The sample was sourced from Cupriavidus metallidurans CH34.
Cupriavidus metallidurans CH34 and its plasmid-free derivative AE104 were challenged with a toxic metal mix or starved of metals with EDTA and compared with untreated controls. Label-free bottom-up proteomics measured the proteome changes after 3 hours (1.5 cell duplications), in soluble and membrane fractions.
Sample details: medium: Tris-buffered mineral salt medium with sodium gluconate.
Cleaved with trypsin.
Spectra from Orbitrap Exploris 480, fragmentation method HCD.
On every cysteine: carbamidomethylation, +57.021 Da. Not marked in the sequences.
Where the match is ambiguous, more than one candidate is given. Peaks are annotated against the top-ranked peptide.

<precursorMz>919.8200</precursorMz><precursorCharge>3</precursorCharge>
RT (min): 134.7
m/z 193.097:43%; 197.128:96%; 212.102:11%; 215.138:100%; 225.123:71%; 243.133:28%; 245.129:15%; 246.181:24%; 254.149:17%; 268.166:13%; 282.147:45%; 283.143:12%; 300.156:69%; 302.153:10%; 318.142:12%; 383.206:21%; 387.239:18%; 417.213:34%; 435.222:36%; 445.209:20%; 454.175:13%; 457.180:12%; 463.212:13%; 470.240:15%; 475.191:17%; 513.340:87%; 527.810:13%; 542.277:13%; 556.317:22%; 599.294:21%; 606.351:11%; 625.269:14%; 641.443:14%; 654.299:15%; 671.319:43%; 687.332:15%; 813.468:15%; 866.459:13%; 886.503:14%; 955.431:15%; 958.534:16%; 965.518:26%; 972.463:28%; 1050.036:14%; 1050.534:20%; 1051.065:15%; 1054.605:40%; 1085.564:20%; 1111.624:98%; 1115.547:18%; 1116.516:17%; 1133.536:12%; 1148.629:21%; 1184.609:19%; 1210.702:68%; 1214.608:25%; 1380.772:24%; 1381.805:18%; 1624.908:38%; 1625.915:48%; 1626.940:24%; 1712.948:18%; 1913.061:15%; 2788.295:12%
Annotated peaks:
y2 +VK 246.181
y5 +PAV 513.340
y6 +K 641.443
y8 +NM 886.503
y10 +PA 1054.605
y10++ 527.810
y11 +G 1111.624
y11++ 556.317
y12 +V 1210.702
y16 1624.908
y19 +SNS 1913.061
b2 +EI 243.133
b3 +G 300.156
b4 +Y 463.212
b10 1133.536
b2-H2O 225.123
b3-H2O 282.147
b4-H2O 445.209
b10-NH3 1116.516
a2 215.138
a4 435.222
int PV 197.128
int PF 245.129
int VGP 254.149
int PAV 268.166
int GYP 318.142
int PVW 383.206
int GYPV 417.213
int PVWS 470.240
int WSNS 475.191
int PANMK 542.277
y16 isotope 1625.915
Suggested sequence: EIGYPVWSNSPFGIVGPANMKPAVVK
ID confidence: 90%
Next best: none close
PTMs: none; Chemical formula: C129H197N31O34S; Intensity explained: 66%; Backbone bonds with an ion: 12 of 25; Protein: Extra-cytoplasmic Solute Receptor (bug, Q1LMM6); Taxon: Cupriavidus metallidurans; Neutral mass: 2756.438 Da; Order not shown by the fragments: E1-I2, P5-W7, S8-S10, P11-I14, P17-A18, N19-M20, P22-V24, V25-K26